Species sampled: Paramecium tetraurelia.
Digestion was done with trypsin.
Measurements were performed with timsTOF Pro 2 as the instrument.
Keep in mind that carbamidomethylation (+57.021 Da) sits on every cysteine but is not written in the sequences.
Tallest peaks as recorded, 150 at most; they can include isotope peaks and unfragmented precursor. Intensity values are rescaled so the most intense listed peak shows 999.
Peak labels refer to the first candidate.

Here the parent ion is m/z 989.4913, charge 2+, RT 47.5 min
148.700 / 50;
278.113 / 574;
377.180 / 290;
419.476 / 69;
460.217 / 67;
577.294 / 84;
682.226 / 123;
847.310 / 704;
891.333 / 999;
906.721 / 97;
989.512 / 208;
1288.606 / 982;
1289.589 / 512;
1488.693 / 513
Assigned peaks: y11 1288.606, y13 +SL 1488.693, b2 +YN 278.113, b3 +V 377.180, b5 +IS 577.294
Ranking: {"YNVISLPDNEKIQDDSK": 0.90}
Mods: none
Elemental formula: C85H136N22O32
Precursor error: -0.5 ppm
Intensity explained: 46%
Backbone bonds with an ion: 5 of 16
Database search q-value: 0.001
Protein match: BDBT FKBP like N-terminal domain-containing protein (GSPATT00002579001, A0DQ62)
Measured neutral mass: 1976.968 Da